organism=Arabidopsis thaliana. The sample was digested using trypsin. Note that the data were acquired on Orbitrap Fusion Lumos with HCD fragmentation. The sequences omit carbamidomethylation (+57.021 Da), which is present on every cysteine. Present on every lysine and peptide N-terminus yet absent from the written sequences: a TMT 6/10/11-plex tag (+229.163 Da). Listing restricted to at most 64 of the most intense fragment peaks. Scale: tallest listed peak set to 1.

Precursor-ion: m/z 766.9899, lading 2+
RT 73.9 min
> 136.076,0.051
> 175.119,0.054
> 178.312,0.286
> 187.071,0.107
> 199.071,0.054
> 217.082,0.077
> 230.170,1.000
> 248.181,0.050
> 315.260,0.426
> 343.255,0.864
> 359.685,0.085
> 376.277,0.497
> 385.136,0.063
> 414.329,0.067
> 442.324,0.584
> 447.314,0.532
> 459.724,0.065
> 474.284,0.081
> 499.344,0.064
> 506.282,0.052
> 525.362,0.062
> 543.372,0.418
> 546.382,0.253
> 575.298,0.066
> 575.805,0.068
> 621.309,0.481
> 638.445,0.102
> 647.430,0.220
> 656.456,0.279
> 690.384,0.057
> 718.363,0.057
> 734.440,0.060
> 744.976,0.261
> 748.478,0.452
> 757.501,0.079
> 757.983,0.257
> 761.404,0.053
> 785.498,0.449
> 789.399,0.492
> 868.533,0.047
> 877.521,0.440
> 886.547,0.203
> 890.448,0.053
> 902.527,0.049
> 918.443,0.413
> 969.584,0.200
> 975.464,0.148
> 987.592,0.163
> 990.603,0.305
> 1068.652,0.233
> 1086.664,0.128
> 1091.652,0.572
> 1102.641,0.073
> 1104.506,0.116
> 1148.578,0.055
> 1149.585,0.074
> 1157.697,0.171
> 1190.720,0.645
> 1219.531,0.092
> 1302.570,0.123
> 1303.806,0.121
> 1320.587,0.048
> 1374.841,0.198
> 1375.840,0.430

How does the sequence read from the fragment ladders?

Precursor m/z 766.9899 at 2+ works out to 1531.965 Da neutral mass.

The y-ion series, read from the C-terminus, with a start of 19.018 (water plus a proton):
y1 376.277: +357.259 = K(+229.16)
y2 447.314: +71.037 = A
y3 546.382: +99.068 = V
y4 647.430: +101.048 = T
y5 748.478: +101.048 = T
y6 877.521: +129.043 = E
y7 990.603: +113.082 = L/I
y8 1091.652: +101.049 = T
y9 1190.720: +99.068 = V
Remaining mass between the last y ion and MH+: 342.25 = L/I with the terminal +229.16

b series, read from the N-terminus, starting from a proton (1.007):
b1 343.255: +342.248 = L/I with the terminal +229.16
b2 442.324: +99.069 = V
b3 543.372: +101.048 = T
b4 656.456: +113.084 = L/I
b5 785.498: +129.042 = E
b6 886.547: +101.049 = T
b7 987.592: +101.045 = T
b8 1086.664: +99.072 = V
b9 1157.697: +71.033 = A
From the last b ion to the whole peptide (MH+, less water): 357.26 = K(+229.16)

Peptide: IVTLETTVAK | calculated mass: 1531.959 Da. The mass differences alone cannot distinguish L from I.

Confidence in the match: 0.99
Explained peaks:
- whole tag, 230.170
- a1, 315.260
- b1, 343.255
- y1, 376.277
- a2, 414.329
- b2, 442.324
- y2, 447.314
- b3-H2O, 525.362
- b3, 543.372
- y3, 546.382
- b4-H2O, 638.445
- y4, 647.430
- b4, 656.456
- y5, 748.478
- a5, 757.501
- precursor-H2O 2+, 757.983
- b5, 785.498
- b6-H2O, 868.533
- y6, 877.521
- b6, 886.547
- b7-H2O, 969.584
- b7, 987.592
- y7, 990.603
- b8-H2O, 1068.652
- b8, 1086.664
- y8, 1091.652
- b9, 1157.697
- y9, 1190.720